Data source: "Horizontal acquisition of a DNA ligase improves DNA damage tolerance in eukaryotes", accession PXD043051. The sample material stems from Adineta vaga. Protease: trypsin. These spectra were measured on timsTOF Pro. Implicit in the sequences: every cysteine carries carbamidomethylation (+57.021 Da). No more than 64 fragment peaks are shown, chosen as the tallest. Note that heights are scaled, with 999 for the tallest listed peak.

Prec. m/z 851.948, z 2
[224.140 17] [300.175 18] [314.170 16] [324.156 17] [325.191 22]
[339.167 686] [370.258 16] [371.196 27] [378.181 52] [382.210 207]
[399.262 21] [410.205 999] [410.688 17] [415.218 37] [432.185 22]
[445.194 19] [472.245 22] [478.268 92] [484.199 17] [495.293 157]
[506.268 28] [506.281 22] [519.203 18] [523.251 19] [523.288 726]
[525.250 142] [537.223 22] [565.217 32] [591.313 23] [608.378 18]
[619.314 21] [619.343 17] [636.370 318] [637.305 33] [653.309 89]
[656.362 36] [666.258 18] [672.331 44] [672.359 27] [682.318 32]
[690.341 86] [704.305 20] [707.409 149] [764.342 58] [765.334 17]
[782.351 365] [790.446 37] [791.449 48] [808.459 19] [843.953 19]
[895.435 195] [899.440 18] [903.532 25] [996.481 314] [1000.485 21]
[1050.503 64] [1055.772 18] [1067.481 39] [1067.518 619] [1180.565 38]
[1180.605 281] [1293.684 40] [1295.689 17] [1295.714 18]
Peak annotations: b4 410.205 | b5 523.288 | b3 339.167 | y9 1067.518 | y6 782.351 | b6 636.370 | y8 996.481 | y10 1180.605 | a4 382.210 | y7 895.435 | a5 495.293 | b7 707.409 | y4 525.250 | y5 653.309 | y9-NH3 1050.503 | y6-H2O 764.342 | y3 378.181 | y11 1293.684 | b8-H2O 790.446 | int(ATIE) 415.218 | int(IEQ) 371.196 | b9-H2O 903.532 | int(LIAT) 399.262 | b8 808.459 | a6 608.378 | b6-NH3 619.343
Top hit: [-17.0265]-QLNALIATIEQFCAK
Posterior probability: 0.99
PTMs: cyclisation to pyroglutamate on the N-terminus; Calculated mass: 1701.8760 Da; Explained intensity: 85%; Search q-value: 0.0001; Precursor neutral mass: 1701.881 Da